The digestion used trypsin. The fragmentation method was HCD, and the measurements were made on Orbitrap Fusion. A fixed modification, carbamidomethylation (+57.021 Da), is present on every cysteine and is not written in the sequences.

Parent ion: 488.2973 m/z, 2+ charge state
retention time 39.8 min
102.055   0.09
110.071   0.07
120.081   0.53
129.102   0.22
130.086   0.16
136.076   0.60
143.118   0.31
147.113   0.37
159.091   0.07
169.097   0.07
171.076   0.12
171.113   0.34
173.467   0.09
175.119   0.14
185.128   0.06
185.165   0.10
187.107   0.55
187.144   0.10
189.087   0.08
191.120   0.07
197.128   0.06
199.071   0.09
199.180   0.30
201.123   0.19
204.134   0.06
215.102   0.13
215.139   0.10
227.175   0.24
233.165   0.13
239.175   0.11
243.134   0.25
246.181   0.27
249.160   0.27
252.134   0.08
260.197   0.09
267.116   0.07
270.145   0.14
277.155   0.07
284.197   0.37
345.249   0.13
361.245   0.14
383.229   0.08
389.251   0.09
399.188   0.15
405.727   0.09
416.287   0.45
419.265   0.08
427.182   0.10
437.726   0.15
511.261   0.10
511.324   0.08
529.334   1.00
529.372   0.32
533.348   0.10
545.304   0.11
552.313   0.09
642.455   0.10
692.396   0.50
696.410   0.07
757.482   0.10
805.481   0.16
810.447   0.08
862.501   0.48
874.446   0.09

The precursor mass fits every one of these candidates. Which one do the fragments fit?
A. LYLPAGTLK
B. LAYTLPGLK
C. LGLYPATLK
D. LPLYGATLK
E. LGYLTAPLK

Candidate C, LGLYPATLK. Matches among the b and y ions: 5 for A, 4 for B, 9 for C, 5 for D and 6 for E.

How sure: high, 99%
Marked peaks:
y5	529.334
Y immonium	136.076
y6	692.396
y8	862.501
y1	147.113
b3	284.197
b2	171.113
a2	143.118
y1-H2O	129.102
y1-NH3	130.086
y7	805.481
internal-PAT	270.145
y3	361.245
y2	260.197
internal-PAT-H2O	252.134
internal-PATL	383.229
y5-H2O	511.324
Another precursor seems to contribute: ESDLLAVVK, charge 2, m/z 487.28; its peaks: y2 246.181, y3 345.249, y4 416.287, y5 529.372, y6 642.455, y7 757.482